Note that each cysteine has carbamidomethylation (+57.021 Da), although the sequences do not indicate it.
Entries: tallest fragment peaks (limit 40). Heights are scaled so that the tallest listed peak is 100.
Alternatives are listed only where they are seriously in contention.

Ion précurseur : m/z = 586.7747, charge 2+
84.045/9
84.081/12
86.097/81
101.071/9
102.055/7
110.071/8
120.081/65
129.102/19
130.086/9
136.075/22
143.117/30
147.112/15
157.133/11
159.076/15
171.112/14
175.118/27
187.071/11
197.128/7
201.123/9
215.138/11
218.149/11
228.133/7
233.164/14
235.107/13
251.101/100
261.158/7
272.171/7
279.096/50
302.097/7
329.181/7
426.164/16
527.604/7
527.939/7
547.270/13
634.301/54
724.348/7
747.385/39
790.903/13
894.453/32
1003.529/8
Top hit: DYFLSAEEAK, probability 99%
Mods: none
Formula: C53H77N11O19
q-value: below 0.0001
Stretches of unproven order: D1-Y2, A6-E8
Peak annotations:
immonium E-H2O 84.045
immonium K-NH3 84.081
immonium L/I 86.097
immonium E 102.055
immonium F 120.081
y1-H2O+ 129.102
y1-NH3+ 130.086
immonium Y 136.075
y1+ 147.112
internal-SA 159.076
y2-NH3+ 201.123
y2+ 218.149
internal-FL-CO 233.164
a2+ 251.101
internal-FL 261.158
b2+ 279.096
y3-H2O+ 329.181
b3+ 426.164
y5+ 547.270
y6+ 634.301
y7+ 747.385
y8+ 894.453

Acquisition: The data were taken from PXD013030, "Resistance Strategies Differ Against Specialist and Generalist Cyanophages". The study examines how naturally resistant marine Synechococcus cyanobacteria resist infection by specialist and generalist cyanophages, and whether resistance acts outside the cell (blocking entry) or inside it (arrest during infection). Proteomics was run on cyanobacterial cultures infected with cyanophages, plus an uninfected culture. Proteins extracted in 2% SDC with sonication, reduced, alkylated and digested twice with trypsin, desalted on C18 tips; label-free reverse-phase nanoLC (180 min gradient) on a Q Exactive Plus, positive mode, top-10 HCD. The sample: organism: Synechococcus; treatment: cyanophage infection. Protein digestion was performed with trypsin. These are HCD spectra.